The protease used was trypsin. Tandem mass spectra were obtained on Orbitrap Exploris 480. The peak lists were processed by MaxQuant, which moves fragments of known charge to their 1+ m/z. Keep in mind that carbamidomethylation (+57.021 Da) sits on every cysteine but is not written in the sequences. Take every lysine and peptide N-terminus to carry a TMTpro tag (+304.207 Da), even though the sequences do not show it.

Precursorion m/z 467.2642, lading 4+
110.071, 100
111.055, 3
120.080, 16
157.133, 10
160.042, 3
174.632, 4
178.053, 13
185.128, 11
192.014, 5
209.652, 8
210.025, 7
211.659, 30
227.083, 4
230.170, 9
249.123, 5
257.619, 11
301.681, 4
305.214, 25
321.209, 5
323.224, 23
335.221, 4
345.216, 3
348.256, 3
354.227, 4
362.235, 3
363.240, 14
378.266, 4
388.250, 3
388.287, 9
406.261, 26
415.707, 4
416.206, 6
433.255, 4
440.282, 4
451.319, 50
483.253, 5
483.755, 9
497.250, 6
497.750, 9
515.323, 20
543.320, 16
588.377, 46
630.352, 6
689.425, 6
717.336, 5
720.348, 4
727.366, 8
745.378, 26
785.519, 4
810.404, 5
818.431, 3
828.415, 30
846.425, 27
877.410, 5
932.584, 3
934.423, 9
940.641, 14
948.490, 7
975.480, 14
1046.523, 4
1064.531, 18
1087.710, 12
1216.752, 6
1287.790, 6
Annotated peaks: 451.319 = y1 +K, 588.377 = y2 +H, 689.425 = y3 +T, 345.216 = y3(2+), 406.261 = b1 +T, 543.320 = b2 +H, 630.352 = b3 +S, 745.378 = b4 +D, 846.425 = b5 +T, 497.250 = b6(2+) +F, 1064.531 = b7 +A, 727.366 = b4-18, 828.415 = b5-18, 975.480 = b6-18, 1046.523 = b7-18, 378.266 = a1, 515.323 = a2, 818.431 = a5, 157.133 = int(AL-28), 185.128 = int(AL), 249.123 = int(TF), 110.071 = imm H, 120.080 = imm F, 305.214 = intact tag
Peptide candidates: {"THSDTFALTHK": "near certain, 99%"}
Precursor error: -0.8 ppm
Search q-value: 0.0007
Precursor neutral mass: 1865.028 Da